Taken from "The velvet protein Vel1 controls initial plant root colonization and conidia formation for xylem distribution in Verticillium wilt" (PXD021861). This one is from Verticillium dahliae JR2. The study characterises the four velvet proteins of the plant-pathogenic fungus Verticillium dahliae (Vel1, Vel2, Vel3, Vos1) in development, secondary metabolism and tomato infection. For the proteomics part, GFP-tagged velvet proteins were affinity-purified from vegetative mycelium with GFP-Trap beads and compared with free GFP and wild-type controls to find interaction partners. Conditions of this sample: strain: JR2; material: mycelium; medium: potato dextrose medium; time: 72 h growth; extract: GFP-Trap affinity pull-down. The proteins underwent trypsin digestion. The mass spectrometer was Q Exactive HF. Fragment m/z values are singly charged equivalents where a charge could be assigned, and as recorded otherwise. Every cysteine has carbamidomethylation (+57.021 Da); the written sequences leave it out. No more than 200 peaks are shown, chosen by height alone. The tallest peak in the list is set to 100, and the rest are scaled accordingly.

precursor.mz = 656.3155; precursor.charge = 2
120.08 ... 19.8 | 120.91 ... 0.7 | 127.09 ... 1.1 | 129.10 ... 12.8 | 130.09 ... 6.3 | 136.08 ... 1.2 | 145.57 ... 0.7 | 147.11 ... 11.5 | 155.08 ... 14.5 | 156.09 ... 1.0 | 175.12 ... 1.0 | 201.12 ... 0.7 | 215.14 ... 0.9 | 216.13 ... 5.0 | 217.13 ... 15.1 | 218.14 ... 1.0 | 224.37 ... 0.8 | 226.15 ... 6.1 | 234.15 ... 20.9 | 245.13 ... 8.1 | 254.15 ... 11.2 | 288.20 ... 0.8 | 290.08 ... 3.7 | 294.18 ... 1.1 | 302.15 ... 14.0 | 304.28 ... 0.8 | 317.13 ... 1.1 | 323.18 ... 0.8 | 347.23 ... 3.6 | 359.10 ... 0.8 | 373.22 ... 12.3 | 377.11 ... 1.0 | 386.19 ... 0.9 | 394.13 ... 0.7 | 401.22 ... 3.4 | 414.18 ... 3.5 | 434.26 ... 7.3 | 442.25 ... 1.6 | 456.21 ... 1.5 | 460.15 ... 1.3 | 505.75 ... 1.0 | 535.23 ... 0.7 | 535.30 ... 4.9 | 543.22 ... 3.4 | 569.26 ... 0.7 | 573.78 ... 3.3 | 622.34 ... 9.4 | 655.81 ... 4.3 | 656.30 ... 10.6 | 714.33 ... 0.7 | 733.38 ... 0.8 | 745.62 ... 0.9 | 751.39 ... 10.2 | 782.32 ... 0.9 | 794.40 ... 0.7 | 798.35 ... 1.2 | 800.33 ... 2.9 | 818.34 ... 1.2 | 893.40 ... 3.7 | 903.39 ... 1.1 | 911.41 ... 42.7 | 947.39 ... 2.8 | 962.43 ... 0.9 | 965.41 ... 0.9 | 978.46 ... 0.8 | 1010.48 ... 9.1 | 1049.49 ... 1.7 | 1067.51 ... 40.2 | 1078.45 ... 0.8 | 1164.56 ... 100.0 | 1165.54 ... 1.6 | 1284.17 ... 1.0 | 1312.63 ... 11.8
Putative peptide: FPGVCESTSLSK
Match probability: 0.99
Mods: only the fixed ones; Molecular formula: C56H90N14O20S; Mass error: -0.9 ppm; Matched intensity: 87%; Bonds covered: 11 of 11; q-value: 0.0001
Fragment ions: y11 (1164.56) | y8 (911.41) | y10 (1067.51) | y2 (234.15) | imm. F (120.08) | a2 (217.13) | internal-PG (155.08) | b3 (302.15) | y1-H2O (129.10) | a4 (373.22) | y1 (147.11) | internal-PGV (254.15) | y7 (751.39) | y6 (622.34) | y9 (1010.48) | b2 (245.13) | y4 (434.26) | y1-NH3 (130.09) | y2-H2O (216.13) | y5 (535.30) | y8-H2O (893.40) | internal-CE (290.08) | y3 (347.23) | internal-PGVC (414.18) | internal-PGVCE (543.22) | b4 (401.22) | y11-H2O++ (573.78) | b9-H2O (947.39) | y10-H2O (1049.49) | y8++ (456.21) | internal-GVC (317.13) | internal-PG-CO (127.09) | internal-PG isotope (156.09) | internal-CES (377.11) | a2 isotope (218.14) | y9++ (505.75) | b9 (965.41) | y7-H2O (733.38) | internal-CES-H2O (359.10) | internal-SL (201.12)